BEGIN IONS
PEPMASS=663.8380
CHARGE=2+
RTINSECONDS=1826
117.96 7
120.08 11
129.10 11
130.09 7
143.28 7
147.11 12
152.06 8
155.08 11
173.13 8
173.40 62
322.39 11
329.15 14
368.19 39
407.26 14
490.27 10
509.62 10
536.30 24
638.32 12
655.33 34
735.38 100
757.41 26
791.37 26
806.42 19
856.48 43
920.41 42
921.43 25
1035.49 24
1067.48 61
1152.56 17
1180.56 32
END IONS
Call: NRELYDEFLK
Match confidence: probable, 90%
Next best: none
Calculated mass: 1325.6616 Da; Explained intensity: 38%; Bonds covered: 4 of 9; Protein's organism: Ferrimicrobium acidiphilum; Neutral mass: 1325.661 Da; Order not fixed by the main ion series: N1-D6
Identified fragments: b8 (1067.48); b7 (920.41); prec-17^2+ (655.33); b9 (1180.56); b6 (791.37); y4 (536.30); y3 (407.26); y1 (147.11); y1-18 (129.10); imm(F) (120.08); y1-17 (130.09)
Another precursor seems to contribute: SLDKEAIVVNDAPGFATSR [z=3] - y7 (735.38); b7 (757.41); y8 (806.42); b8 (856.48); y10 (1035.49)

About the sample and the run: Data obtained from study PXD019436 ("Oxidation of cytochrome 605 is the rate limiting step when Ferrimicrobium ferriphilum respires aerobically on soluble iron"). The sample originates from Ferrimicrobium acidiphilum DSM 19497. Experimental condition: run type: fraction series; strain: DSM 19497; material: cells; fraction: basic reverse phase fraction 08. Proteins were digested with trypsin. Tandem mass spectra were obtained on Orbitrap Fusion by means of HCD fragmentation.